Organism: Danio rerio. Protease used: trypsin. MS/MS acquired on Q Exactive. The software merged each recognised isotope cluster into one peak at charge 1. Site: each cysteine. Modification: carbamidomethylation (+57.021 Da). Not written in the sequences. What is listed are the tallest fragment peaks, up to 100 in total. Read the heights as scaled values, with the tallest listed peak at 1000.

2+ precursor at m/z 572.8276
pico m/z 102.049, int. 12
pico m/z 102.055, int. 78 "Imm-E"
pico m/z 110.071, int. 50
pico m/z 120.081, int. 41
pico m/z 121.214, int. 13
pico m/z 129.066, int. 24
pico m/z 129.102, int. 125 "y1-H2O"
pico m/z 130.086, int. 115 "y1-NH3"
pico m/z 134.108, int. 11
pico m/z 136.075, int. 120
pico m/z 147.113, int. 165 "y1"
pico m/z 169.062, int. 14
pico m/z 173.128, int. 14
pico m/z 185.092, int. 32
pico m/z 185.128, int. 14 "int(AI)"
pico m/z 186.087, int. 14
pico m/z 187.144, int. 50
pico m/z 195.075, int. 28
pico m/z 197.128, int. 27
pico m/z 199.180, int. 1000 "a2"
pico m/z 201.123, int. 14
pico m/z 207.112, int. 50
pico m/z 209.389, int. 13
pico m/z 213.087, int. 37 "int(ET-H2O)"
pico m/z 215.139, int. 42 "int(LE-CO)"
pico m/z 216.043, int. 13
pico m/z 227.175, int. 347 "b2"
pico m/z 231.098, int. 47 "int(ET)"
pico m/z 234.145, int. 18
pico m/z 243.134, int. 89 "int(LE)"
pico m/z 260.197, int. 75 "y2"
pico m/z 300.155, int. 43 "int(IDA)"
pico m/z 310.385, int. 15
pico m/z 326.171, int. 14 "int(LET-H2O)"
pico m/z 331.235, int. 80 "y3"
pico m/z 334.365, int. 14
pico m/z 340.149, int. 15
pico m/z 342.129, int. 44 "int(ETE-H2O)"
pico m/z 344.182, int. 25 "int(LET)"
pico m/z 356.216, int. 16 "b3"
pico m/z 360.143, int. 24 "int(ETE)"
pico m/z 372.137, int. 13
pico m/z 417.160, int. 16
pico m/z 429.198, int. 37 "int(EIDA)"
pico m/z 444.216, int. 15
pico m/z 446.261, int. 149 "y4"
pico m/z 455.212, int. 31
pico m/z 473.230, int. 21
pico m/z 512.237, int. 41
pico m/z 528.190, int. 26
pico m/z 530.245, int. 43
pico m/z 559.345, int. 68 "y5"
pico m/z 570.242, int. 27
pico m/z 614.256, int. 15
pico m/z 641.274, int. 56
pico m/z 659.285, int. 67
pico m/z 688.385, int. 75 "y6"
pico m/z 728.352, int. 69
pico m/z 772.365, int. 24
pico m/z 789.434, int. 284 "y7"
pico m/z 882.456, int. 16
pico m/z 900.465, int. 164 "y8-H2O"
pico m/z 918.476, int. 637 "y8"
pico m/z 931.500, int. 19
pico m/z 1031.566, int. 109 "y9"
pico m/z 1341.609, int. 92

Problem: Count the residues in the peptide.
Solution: 10 residues long.

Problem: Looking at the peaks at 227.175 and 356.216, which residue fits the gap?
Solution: The peaks are 129.041 apart, matching glutamate (E) with residue mass 129.043.

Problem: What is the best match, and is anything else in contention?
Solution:
- LLETEIDAIK: 99%